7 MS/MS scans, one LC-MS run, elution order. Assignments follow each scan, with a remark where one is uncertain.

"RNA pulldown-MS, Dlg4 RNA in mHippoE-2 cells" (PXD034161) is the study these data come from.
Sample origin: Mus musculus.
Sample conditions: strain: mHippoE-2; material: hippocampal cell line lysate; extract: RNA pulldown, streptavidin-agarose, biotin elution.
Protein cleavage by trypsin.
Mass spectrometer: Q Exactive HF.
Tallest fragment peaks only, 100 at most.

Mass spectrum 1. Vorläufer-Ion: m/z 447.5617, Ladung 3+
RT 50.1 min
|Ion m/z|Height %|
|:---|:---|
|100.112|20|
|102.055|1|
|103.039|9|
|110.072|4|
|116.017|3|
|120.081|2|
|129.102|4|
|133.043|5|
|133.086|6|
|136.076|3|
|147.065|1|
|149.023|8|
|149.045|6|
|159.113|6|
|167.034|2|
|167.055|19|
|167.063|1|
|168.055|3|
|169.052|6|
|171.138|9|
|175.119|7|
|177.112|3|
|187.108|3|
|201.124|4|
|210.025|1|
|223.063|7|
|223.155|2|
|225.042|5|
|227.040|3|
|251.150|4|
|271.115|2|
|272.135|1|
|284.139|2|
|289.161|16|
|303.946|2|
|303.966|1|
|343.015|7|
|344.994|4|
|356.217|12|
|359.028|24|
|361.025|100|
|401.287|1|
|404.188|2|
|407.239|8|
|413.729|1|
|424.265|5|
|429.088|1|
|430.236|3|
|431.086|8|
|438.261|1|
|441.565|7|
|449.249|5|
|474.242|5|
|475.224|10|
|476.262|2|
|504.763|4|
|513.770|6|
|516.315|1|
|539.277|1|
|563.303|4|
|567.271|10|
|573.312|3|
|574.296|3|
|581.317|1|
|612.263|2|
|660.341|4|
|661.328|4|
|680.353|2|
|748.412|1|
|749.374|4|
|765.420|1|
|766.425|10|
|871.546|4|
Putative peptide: HIGVC(+57.02)ISVAN(+0.98)NR, 98%
Peak labels:
m/z 289.161: y2
m/z 567.271: b5
m/z 475.224: y4
m/z 407.239: b4
m/z 175.119: y1
m/z 133.043: immonium C(cam)
m/z 661.328: y6
m/z 749.374: b7-H2O
m/z 110.072: immonium H
m/z 251.150: b2
m/z 574.296: y5
m/z 404.188: y3
m/z 284.139: b5^2
m/z 223.155: a2
m/z 680.353: b6
m/z 272.135: y2-NH3
m/z 539.277: a5

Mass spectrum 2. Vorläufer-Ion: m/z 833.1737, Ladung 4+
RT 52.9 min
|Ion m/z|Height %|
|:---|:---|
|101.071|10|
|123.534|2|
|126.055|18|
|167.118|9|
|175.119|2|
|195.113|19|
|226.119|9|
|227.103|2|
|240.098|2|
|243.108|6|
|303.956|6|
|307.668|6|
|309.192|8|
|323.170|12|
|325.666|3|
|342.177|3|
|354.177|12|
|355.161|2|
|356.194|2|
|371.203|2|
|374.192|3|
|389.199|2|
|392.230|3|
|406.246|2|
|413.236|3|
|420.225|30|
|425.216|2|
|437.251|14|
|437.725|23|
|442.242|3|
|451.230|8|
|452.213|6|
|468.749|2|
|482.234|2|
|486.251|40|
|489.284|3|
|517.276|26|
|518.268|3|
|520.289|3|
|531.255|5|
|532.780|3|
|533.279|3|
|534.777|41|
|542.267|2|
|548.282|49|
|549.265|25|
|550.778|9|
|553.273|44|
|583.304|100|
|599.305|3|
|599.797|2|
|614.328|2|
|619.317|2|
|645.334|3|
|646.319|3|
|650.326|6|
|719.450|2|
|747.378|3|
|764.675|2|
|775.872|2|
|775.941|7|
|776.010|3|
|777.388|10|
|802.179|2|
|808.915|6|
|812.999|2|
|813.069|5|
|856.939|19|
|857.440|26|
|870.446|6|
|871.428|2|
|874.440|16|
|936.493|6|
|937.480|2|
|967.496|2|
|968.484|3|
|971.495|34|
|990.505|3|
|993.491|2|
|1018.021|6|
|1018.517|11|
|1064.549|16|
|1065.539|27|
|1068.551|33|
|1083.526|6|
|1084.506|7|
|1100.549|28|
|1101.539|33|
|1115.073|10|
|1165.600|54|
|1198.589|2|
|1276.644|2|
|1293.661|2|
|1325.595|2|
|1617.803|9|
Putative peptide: APQQQPPPQQ(+0.98)PPPPQPPPQQPPPPPSYSPAR, 45%; or APQQQPPPQ(+0.98)QPPPPQPPPQQPPPPPSYSPAR, 30%; or APQQQPPPQQPPPPQPPPQQPPPPPSYSPAR at M+1, 20%
Peak labels for the first candidate:
m/z 583.304: y11^2
m/z 1165.600: y11
m/z 548.282: internal PPPQQ
m/z 553.273: b5
m/z 534.777: y10^2
m/z 486.251: y9^2
m/z 971.495: y9
m/z 1068.551: y10
m/z 1101.539: b10
m/z 420.225: internal QPPP
m/z 517.276: internal PPPPQ
m/z 857.440: y16^2+i
m/z 549.265: internal PPPQQ(+0.98)
m/z 437.725: y8^2
m/z 856.939: y16^2
m/z 195.113: internal PP
m/z 874.440: y8
m/z 354.177: internal PQQ
m/z 323.170: internal QPP
m/z 1018.517: y19^2+i
m/z 1115.073: y21^2
m/z 101.071: immonium Q
m/z 777.388: y7
m/z 1617.803: b15
m/z 167.118: internal PP-CO
m/z 226.119: internal PQ
m/z 451.230: internal QQPP
m/z 1084.506: b10-NH3
m/z 1018.021: y19^2
m/z 452.213: internal PPQQ(+0.98)
m/z 1083.526: b10-H2O
m/z 650.326: b6
m/z 747.378: b7
m/z 646.319: internal PPPQQ(+0.98)P
m/z 645.334: internal PQPPPQ
m/z 1198.589: b11
m/z 614.328: internal PPPPQP
m/z 175.119: y1
m/z 355.161: internal PQQ(+0.98)
m/z 227.103: internal Q(+0.98)P
m/z 482.234: internal PQQQ
m/z 1293.661: y12
m/z 1276.644: y12-NH3
m/z 389.199: y7^2
m/z 425.216: b4

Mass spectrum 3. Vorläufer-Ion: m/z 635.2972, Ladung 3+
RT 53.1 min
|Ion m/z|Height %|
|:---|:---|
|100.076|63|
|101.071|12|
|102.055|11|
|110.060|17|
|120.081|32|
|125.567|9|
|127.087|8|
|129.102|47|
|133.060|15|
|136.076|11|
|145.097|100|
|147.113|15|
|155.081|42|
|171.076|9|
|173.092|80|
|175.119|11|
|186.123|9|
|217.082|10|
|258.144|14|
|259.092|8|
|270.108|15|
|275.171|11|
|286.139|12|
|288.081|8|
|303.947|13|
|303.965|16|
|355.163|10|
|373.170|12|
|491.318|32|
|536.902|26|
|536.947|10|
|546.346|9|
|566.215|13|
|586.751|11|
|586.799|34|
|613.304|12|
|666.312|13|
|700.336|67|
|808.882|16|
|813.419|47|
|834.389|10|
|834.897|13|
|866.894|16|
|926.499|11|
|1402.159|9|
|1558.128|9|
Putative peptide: ATDN(+0.98)GLEEM(+15.99)ILSSNHQK, 90%
Peak labels:
m/z 145.097: a2
m/z 173.092: b2
m/z 700.336: y6
m/z 813.419: y7
m/z 129.102: y1-H2O
m/z 155.081: b2-H2O
m/z 808.882: y14^2
m/z 147.113: y1
m/z 270.108: b3-H2O
m/z 258.144: y2-NH3
m/z 666.312: y11^2
m/z 613.304: y5
m/z 286.139: internal N(+0.98)GL
m/z 101.071: immonium Q
m/z 926.499: y8
m/z 102.055: immonium E
m/z 275.171: y2
m/z 217.082: internal TD
m/z 259.092: internal EE
m/z 288.081: internal DN(+0.98)G

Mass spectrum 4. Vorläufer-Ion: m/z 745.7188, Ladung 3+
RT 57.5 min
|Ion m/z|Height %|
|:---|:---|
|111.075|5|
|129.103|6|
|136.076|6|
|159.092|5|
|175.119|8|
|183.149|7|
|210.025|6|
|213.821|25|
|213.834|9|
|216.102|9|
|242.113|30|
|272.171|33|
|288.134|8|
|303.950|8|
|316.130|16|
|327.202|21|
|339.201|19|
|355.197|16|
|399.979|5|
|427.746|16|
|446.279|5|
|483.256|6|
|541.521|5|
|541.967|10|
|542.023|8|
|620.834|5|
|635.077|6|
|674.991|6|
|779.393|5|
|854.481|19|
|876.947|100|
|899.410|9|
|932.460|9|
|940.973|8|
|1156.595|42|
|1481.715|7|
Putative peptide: SGPLQPVNSDSALN(+0.98)SRPLEPR, 90%
Peak labels:
m/z 876.947: y16^2
m/z 272.171: y2
m/z 242.113: b3
m/z 327.202: a4
m/z 854.481: y7
m/z 339.201: internal PLQ
m/z 427.746: y7^2
m/z 355.197: b4
m/z 932.460: y17-NH3^2
m/z 175.119: y1
m/z 940.973: y17^2
m/z 483.256: b5
m/z 620.834: y11^2

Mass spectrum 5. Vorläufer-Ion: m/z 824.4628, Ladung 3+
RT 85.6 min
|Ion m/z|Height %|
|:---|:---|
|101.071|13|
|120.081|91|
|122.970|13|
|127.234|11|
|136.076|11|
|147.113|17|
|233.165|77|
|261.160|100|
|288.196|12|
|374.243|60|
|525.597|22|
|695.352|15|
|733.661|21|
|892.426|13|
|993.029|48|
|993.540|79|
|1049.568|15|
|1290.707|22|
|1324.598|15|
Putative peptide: FLIIPLHSLM(+15.99)PTVN(+0.98)QTQVFKK, 50%; or FLIIPLHSLM(+15.99)PTVNQTQ(+0.98)VFKK, 20%; or FLIIPLHSLM(+15.99)PTVNQ(+0.98)TQVFKK, 15%
The doubt is over which residue is modified.
Peak labels for the first candidate:
m/z 261.160: b2
m/z 120.081: immonium F
m/z 993.540: y8
m/z 233.165: a2
m/z 374.243: b3
m/z 993.029: y17^2
m/z 1290.707: y11
m/z 147.113: y1
m/z 695.352: internal PLHSLM(+15.99)
m/z 1049.568: y18^2
m/z 101.071: immonium Q

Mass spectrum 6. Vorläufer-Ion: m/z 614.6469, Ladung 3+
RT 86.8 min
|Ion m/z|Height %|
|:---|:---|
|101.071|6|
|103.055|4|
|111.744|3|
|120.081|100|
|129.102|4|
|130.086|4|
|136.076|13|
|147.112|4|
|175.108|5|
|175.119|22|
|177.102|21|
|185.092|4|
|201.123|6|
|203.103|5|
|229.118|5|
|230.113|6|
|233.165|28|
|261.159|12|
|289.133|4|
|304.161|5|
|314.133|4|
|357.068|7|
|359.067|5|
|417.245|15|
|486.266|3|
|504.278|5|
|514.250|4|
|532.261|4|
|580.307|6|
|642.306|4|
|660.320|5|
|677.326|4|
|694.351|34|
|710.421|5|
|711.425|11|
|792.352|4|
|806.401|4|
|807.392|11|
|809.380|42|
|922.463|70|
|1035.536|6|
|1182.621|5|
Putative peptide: TTQ(+0.98)VTQFILDNYIER, 98%
Peak labels:
m/z 120.081: immonium F
m/z 922.463: y7
m/z 809.380: y6
m/z 694.351: y5
m/z 233.165: internal FI-CO
m/z 175.119: y1
m/z 417.245: y3
m/z 136.076: immonium Y
m/z 261.159: internal FI
m/z 807.392: b7
m/z 201.123: internal VT
m/z 580.307: y4
m/z 230.113: internal TQ
m/z 101.071: immonium Q
m/z 175.108: a2
m/z 203.103: b2
m/z 229.118: internal Q(+0.98)V
m/z 1182.621: y9
m/z 660.320: b6
m/z 304.161: y2
m/z 642.306: b6-H2O
m/z 514.250: b5-H2O
m/z 677.326: y5-NH3
m/z 792.352: y6-NH3
m/z 185.092: b2-H2O
m/z 314.133: b3-H2O
m/z 532.261: b5

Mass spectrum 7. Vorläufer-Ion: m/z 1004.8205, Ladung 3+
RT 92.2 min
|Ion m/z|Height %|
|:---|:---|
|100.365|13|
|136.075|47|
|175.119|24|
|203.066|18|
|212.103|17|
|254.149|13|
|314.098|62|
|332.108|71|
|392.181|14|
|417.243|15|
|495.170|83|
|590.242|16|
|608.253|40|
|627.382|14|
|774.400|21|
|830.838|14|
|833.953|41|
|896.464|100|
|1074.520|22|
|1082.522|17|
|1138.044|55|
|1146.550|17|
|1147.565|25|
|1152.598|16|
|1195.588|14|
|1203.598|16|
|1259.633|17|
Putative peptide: DSEYLLQENEPNLSLDQHLLEDLQ(+0.98)R, 85%
Peak labels:
m/z 896.464: y15^2
m/z 495.170: b4
m/z 332.108: b3
m/z 314.098: b3-H2O
m/z 1138.044: y19-NH3^2
m/z 136.075: immonium Y
m/z 608.253: b5
m/z 175.119: y1
m/z 774.400: y6
m/z 203.066: b2
m/z 212.103: internal PN
m/z 1082.522: y18^2
m/z 1259.633: y21^2
m/z 1146.550: y19^2
m/z 590.242: b5-H2O
m/z 1152.598: y9
m/z 417.243: y3